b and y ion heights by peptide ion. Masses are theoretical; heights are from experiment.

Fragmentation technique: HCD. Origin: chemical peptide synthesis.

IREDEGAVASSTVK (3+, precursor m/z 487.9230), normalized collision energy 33
147.113 10 y1
246.181 7 y2
261.150 1 y5^2+
270.192 2 b2
296.669 2 y6^2+
322.156 1 b5^2+
346.203 4 y7^2+
347.229 4 y3
350.667 3 b6^2+
386.185 3 b7^2+
399.235 2 b3
434.261 9 y4
435.719 1 b8^2+
514.262 13 b4
521.293 45 y5
592.330 90 y6
643.305 9 b5
691.398 25 y7
700.326 47 b6
762.436 3 y8
771.363 100 b7
819.457 1 y9
870.432 12 b8
941.469 1 b9

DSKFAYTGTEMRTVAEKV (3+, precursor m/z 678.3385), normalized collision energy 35
118.086 21 y1
203.066 12 b2
246.181 100 y2
331.161 21 b3
375.224 12 y3
446.261 16 y4
478.230 49 b4
549.267 34 b5
582.308 7 y10^2+
610.819 11 y11^2+
646.377 6 y6
661.343 34 y12^2+
694.319 12 b12^2+
712.330 10 b6
742.874 24 y13^2+
744.843 8 b13^2+
778.393 29 y14^2+
829.896 7 b15^2+
851.927 19 y15^2+
933.519 14 y8
1062.561 12 y9
1220.630 24 y11
1321.678 14 y12

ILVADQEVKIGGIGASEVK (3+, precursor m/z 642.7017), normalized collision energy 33
147.113 17 y1
227.175 88 b2
246.181 21 y2
326.244 11 b3
375.224 3 y3
397.281 2 b4
462.256 11 y4
512.308 1 b5
529.814 5 y11^2+
533.293 4 y5
579.348 7 y12^2+
590.314 23 y6
640.366 2 b6
643.869 4 y13^2+
703.398 4 y7
707.899 14 y14^2+
760.420 14 y8
765.412 26 y15^2+
769.409 3 b7
800.931 62 y16^2+
817.441 57 y9
850.465 100 y17^2+
868.477 3 b8
907.007 24 y18^2+
930.525 33 y10
996.572 2 b9
1058.620 30 y11
1157.689 13 y12
1223.699 1 b12
1286.731 4 y13
1414.790 1 y14

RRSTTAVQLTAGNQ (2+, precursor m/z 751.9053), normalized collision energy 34
147.076 67 y1
261.119 45 y2
313.210 8 b2
318.141 20 y3
386.725 14 b7^2+
389.178 16 y4
450.754 74 b8^2+
490.226 12 y5
507.296 35 b9^2+
557.820 60 b10^2+
593.339 32 b11^2+
603.310 10 y6
621.849 50 b12^2+
673.374 7 b6
678.871 100 b13^2+
772.442 19 b7
900.501 16 b8
901.474 4 y9
1013.585 10 b9
1185.670 7 b11
1242.691 8 b12
1356.734 5 b13

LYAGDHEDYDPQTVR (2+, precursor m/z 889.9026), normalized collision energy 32
175.119 8 y1
274.187 2 y2
277.155 7 b2
375.235 3 y3
600.346 100 y5
630.286 17 y10^2+
657.299 8 b6
687.800 3 y11^2+
715.373 5 y6
716.310 10 y12^2+
751.829 18 y13^2+
786.342 5 b7
833.361 11 y14^2+
878.437 7 y7
901.369 6 b8
993.464 15 y8
1064.432 2 b9
1122.506 15 y9
1179.459 27 b10
1259.565 6 y10
1431.614 3 y12
1502.651 4 y13